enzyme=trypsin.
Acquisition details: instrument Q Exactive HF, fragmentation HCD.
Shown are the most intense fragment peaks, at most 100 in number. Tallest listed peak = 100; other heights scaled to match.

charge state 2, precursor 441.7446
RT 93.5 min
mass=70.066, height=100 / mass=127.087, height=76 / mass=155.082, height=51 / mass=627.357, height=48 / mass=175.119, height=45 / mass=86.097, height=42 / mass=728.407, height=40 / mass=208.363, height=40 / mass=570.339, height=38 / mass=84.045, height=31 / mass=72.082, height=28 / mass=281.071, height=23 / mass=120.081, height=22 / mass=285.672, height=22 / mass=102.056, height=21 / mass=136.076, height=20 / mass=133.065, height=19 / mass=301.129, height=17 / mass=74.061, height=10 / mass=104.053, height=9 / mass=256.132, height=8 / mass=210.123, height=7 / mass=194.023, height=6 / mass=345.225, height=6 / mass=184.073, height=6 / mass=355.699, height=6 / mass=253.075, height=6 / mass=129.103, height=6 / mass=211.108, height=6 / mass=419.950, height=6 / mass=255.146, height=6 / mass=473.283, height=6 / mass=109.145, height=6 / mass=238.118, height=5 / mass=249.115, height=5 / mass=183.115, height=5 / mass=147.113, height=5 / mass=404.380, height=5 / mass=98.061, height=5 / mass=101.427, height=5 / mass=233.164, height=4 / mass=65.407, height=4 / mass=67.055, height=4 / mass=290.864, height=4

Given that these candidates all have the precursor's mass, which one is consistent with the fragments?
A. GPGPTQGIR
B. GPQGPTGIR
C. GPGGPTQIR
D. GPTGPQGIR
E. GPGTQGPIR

D = GPTGPQGIR.

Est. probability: 99%
Interpreted peaks:
imm P 70.07
a2 127.09
b2 155.08
y6 627.36
y1 175.12
imm L/I 86.10
y7 728.41
y5 570.34
imm Q-NH3 84.05
y5++ 285.67
imm T 74.06
b3 256.13
y3 345.23
y7-H2O++ 355.70
y4 473.28
b3-H2O 238.12